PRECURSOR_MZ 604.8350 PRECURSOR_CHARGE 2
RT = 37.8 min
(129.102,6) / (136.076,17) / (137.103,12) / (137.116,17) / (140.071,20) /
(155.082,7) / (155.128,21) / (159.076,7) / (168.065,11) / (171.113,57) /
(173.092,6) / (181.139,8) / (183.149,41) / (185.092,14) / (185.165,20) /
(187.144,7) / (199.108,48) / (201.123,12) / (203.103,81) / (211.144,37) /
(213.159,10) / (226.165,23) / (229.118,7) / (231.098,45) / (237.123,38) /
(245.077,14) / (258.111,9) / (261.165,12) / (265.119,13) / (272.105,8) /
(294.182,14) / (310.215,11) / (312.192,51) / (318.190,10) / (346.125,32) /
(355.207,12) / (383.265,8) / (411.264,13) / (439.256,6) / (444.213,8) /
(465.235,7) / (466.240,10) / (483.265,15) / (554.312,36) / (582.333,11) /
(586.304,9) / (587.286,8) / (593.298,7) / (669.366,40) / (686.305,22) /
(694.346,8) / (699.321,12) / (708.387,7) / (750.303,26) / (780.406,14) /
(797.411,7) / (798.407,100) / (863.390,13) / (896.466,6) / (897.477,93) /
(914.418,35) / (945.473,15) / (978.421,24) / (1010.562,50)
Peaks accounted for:
y_1 +K(+8)	155.128
y_2 +A	226.165
y_3 +E	355.207
y_4 +Q	483.265
y_5 +V	582.333
y_6 +S	669.366
y_7 +E	798.407
y_8 +V	897.477
y_9 +L	1010.562
y_10++ +P	554.312
b_2 +TP	199.108
b_3 +L	312.192
b_4 +V	411.264
y_1-H2O	137.116
y_4-NH3	466.240
y_7-H2O	780.406
b_3-H2O	294.182
b_7-H2O	708.387
a_2	171.113
a_4	383.265
PL-CO internal	183.149
LV-CO internal	185.165
VE-CO internal	201.123
PL internal	211.144
LV internal	213.159
VE internal	229.118
QE internal	258.111
PLV internal	310.215
PLVE internal	439.256
Peptide matches:
* TPLVESVQEAK(+8) (confidence 0.99)
Elemental formula: C46[13C]6H89N11[15N]2O19
Theoretical neutral mass: 1207.6540 Da
Precursor mass error: +1.2 ppm
Intensity explained: 58%
Bond coverage: 10 of 10
Protein match: DNA annealing helicase and endonuclease ZRANB3 (ZRANB3, Q5FWF4)
Position in protein: 602-612
Protein's organism: Homo sapiens
Precursor neutral mass: 1207.655 Da
Stretches of unproven order: none

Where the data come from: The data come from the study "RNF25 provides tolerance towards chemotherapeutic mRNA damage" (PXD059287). Sample organism: Homo sapiens. Conditions of this sample: strain: HAP1; material: cells; dose: 5 µM; time: 4 hours; extract: diGly (ubiquitin remnant) peptide enrichment. Peptides were generated by digestion with trypsin. How were the spectra acquired? On Q Exactive Plus, using HCD.